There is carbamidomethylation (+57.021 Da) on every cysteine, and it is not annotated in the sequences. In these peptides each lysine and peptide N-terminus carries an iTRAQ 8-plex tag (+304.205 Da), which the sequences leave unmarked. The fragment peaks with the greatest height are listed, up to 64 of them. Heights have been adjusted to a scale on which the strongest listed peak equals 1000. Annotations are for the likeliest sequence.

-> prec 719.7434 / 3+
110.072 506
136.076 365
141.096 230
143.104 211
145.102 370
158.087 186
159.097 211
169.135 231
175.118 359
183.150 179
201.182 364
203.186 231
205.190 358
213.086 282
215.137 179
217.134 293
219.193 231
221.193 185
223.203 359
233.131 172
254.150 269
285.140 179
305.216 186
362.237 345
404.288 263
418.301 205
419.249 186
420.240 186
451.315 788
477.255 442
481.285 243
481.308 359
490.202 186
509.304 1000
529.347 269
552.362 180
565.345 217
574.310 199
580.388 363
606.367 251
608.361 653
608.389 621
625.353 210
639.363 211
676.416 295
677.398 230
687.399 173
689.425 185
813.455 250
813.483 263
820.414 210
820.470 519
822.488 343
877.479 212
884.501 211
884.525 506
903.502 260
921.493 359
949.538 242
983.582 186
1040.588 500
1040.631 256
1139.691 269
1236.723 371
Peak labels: y1 +R (175.118), y4 +LLQ (529.347), y5 +F (676.416), y6 +H (813.483), y7 +A (884.501), y8 +V (983.582), y9 +G (1040.588), y10 +V (1139.691), y11 +P (1236.723), b1 +G (362.237), b2 +F (509.304), b3 +V (608.361), b6 +PDT (921.493), b4-H2O (687.399), b6-H2O (903.502), a2 (481.308), internal-PVG (254.150), Imm-H (110.072), cleaved tag (305.216)
First choice: GFVPDTPVGVAHFLLQR [firm]
Mods: only the fixed ones; Formula: C94[13C]7H157N26[15N]O25; Calculated monoisotopic mass: 2156.2049 Da; Matched intensity: 35%; Bonds covered: 12 of 16; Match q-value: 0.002; Protein: SEC7 domain-containing protein (IQSEC1, A0ABI7WTW2); Taxon: Felis catus; Order taken from the database: P4-T6, L14-Q16

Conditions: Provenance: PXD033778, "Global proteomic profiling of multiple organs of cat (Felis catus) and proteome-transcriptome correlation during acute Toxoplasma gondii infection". The specimen is from Felis catus. Sample conditions: time: 7 days post-infection. The protein sample was treated with trypsin for digestion. The peptides were measured on TripleTOF 5600.